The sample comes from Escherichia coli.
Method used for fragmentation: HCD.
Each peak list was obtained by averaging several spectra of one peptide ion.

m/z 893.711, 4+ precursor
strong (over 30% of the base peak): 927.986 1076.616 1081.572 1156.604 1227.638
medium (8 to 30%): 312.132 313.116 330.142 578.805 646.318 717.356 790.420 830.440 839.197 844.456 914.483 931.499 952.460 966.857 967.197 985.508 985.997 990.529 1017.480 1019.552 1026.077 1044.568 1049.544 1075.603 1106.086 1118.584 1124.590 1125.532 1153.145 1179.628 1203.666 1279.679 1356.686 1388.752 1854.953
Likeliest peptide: NSQGESALNLSLFLKDPATTKEAPQTLAQEVDR
Estimated probability: 99%
PTMs: none
Calculated mass: 3570.8166 Da
Bond coverage: 17 of 32
Protein: Protein YdgA (ydgA, P77804)
Location: 365-397
Protein's organism: Escherichia coli
Peaks accounted for: 1156.60 = y10, 927.99 = y17++, 1081.57 = y30+++, 1227.64 = y11, 1356.69 = y12, 967.20 = y26+++ M+1, 717.36 = y6, 931.50 = y8, 330.14 = b3, 1019.55 = y28+++, 985.51 = y18++, 578.81 = y10++, 1279.68 = y23++, 986.00 = y18++ M+1, 1179.63 = y21++, 830.44 = y7, 1049.54 = y19++, 312.13 = b3-H2O, 966.86 = y26+++, 646.32 = y5, 1854.95 = y17, 313.12 = b3-NH3, 1106.09 = y20++, 990.53 = y27+++